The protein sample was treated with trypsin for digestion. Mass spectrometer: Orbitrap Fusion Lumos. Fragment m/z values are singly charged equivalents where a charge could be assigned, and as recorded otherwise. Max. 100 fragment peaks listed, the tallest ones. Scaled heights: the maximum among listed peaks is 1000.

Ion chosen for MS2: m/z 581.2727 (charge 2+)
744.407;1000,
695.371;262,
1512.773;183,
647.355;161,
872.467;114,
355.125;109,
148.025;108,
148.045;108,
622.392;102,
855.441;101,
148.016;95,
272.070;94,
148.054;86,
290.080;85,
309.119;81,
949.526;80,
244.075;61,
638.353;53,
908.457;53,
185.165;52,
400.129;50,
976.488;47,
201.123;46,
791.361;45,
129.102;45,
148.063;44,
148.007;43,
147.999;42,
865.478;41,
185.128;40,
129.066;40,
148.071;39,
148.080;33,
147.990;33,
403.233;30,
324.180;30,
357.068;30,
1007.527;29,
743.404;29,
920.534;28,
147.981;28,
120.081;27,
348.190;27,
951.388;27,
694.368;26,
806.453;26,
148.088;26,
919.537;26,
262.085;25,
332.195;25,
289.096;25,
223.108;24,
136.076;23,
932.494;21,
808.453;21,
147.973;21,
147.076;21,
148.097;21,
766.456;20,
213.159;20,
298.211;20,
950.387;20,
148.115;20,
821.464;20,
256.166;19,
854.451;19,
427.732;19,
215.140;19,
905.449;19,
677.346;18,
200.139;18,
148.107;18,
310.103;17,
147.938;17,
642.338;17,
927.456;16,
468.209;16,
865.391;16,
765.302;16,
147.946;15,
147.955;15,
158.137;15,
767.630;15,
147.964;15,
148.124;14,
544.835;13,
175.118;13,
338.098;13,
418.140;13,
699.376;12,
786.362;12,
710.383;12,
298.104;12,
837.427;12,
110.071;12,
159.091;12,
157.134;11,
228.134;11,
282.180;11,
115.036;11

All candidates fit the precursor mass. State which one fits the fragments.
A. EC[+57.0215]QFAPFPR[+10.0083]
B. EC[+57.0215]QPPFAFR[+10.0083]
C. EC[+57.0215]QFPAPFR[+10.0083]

The answer is B.

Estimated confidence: confident
Annotated peaks:
- 185.128: y1
- 332.195: y2
- 403.233: y3
- 647.355: y5
- 324.180: y5²⁺
- 744.407: y6
- 872.467: y7
- 290.080: b2
- 418.140: b3
- 855.441: y7-NH3
- 272.070: b2-H2O
- 400.129: b3-H2O
- 262.085: a2
- 120.081: Imm-F